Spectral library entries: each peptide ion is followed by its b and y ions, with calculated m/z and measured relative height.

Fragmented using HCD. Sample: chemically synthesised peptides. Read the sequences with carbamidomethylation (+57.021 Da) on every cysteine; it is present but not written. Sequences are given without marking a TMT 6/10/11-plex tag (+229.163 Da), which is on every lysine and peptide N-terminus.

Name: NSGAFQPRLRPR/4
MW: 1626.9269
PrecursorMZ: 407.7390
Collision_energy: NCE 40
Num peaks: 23
175.12 58 y(1)
214.64 1 y(3)++
265.51 3 y(6)+++
271.18 7 y(4)++
272.17 32 y(2)
344.21 78 b(1)
349.23 2 y(5)++
357.22 6 y(8)+++
380.90 2 y(9)+++
397.76 13 y(6)++
399.90 2 y(10)+++
428.27 2 y(3)
431.25 64 b(2)
461.79 4 y(7)++
488.27 100 b(3)
535.32 10 y(8)++
541.36 5 y(4)
559.30 60 b(4)
570.84 7 y(9)++
599.35 5 y(10)++
642.87 3 y(11)++
706.37 8 b(5)
834.43 2 b(6)

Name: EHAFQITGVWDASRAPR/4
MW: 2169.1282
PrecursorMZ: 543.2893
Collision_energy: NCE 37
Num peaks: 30
175.12 13 y(1)
248.64 48 b(2)++
258.14 3 y(7)+++
272.17 6 y(2)
284.16 31 b(3)++
329.19 44 y(6)++
343.21 6 y(3)
357.69 16 b(4)++
359.21 18 b(1)
386.71 5 y(7)++
421.72 40 b(5)++
478.26 2 b(6)++
479.75 15 y(8)++
496.27 62 b(2)
529.28 8 y(9)++
557.30 2 b(8)++
557.79 44 y(10)++
567.31 60 b(3)
608.32 100 y(11)++
657.38 9 y(6)
664.86 57 y(12)++
714.38 34 b(4)
728.89 26 y(13)++
757.39 1 b(11)++
772.41 3 y(7)
802.42 11 y(14)++
837.94 2 y(15)++
842.44 12 b(5)
958.49 4 y(8)
1114.58 2 y(10)

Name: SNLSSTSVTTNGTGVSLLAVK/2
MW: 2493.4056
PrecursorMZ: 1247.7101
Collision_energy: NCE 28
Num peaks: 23
317.20 7 b(1)
376.28 100 y(1)
431.25 13 b(2)
475.34 36 y(2)
544.33 30 b(3)
546.38 53 y(3)
631.36 19 b(4)
659.47 22 y(4)
718.39 15 b(5)
772.55 10 y(5)
819.44 23 b(6)
859.58 25 y(6)
906.47 14 b(7)
1005.54 35 b(8)
1015.67 9 y(8)
1106.59 18 b(9)
1173.74 16 y(10)
1287.78 10 y(11)
1388.83 9 y(12)
1479.75 7 b(13)
1489.88 15 y(13)
1635.84 8 b(15)
1675.98 6 y(15)

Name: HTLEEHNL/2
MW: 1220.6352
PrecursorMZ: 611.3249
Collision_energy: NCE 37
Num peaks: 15
132.10 2 y(1)
246.14 7 y(2)
355.71 10 b(4)++
367.23 13 b(1)
383.20 13 y(3)
420.23 18 b(5)++
468.28 15 b(2)
488.76 45 b(6)++
512.25 2 y(4)
545.78 21 b(7)++
581.36 18 b(3)
641.29 2 y(5)
710.40 51 b(4)
839.45 100 b(5)
976.50 5 b(6)

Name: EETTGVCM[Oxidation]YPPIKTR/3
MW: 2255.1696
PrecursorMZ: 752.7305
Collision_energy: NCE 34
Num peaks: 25
175.12 18 y(1)
276.17 5 y(2)
317.22 1 y(3)++
359.21 16 b(1)
422.28 8 y(5)++
470.81 100 y(6)++
488.26 20 b(2)
552.34 14 y(7)++
589.30 13 b(3)
625.86 1 y(8)++
633.42 5 y(3)
690.35 16 b(4)
705.88 3 y(9)++
746.51 2 y(4)
747.37 66 b(5)
843.56 31 y(5)
846.44 49 b(6)
884.97 2 y(13)++
940.61 74 y(6)
949.49 1 y(14)++
1006.47 16 b(7)
1041.54 1 b(14)++
1103.68 7 y(7)
1153.51 3 b(8)
1316.57 1 b(9)

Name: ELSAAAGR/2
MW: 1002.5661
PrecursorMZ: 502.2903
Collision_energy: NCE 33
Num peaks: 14
175.12 82 y(1)
232.14 5 y(2)
303.18 7 y(3)
359.21 65 b(1)
374.21 9 y(4)
445.25 12 y(5)
472.30 32 b(2)
532.28 40 y(6)
559.33 20 b(3)
630.37 60 b(4)
645.37 63 y(7)
701.40 100 b(5)
772.44 63 b(6)
829.46 44 b(7)